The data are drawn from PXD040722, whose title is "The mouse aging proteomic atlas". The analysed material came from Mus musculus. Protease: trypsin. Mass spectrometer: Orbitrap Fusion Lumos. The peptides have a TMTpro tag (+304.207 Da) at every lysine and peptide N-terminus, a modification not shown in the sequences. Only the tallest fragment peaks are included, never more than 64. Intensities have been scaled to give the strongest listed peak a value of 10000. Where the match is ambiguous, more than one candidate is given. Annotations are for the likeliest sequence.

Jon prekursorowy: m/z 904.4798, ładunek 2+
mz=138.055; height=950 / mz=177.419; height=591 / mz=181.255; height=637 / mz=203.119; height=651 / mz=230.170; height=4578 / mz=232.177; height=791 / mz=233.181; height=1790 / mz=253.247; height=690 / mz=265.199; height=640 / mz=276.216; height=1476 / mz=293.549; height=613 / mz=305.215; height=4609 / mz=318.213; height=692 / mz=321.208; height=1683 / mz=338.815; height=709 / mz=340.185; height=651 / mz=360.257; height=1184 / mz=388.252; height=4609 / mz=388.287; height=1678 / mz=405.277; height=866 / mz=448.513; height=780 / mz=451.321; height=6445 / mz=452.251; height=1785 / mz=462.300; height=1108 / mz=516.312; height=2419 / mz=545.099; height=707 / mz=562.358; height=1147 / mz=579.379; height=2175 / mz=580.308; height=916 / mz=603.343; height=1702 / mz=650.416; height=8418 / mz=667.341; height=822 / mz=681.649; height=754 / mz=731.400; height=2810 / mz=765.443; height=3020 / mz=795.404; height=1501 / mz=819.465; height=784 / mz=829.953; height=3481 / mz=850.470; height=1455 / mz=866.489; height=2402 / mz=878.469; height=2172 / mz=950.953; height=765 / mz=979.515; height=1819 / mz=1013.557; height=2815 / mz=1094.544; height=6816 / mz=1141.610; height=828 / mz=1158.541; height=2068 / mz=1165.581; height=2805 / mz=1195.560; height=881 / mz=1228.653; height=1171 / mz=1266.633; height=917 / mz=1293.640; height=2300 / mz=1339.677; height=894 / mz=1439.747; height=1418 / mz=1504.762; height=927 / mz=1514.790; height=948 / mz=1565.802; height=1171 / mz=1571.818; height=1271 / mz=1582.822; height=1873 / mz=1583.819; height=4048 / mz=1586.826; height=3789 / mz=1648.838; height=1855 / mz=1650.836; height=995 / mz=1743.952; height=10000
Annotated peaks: 451.32: y(1) | 579.38: y(2) | 650.42: y(3) | 765.44: y(4) | 866.49: y(5) | 1013.56: y(6) | 1141.61: y(7) | 1228.65: y(8) | 452.25: b(1) | 580.31: b(2) | 667.34: b(3) | 795.40: b(4) | 1158.54: b(7) | 1339.68: y(9)-NH3 | 516.31: b(2)-CH4SO | 603.34: b(3)-CH4SO | 731.40: b(4)-CH4SO | 878.47: b(5)-CH4SO | 979.52: b(6)-CH4SO | 1094.54: b(7)-CH4SO | 1165.58: b(8)-CH4SO | 1293.64: b(9)-CH4SO | 305.22: intact tag
ID: M[Oxidation]QSQFTDAQK
Confidence in the match: near certain
Close rivals: -
Formula: C65[13C]14H128N16[15N]4O25S
Intensity explained: 49%
Protein: Desmoplakin (Dsp, E9Q557)
Residues whose order the peaks leave open: none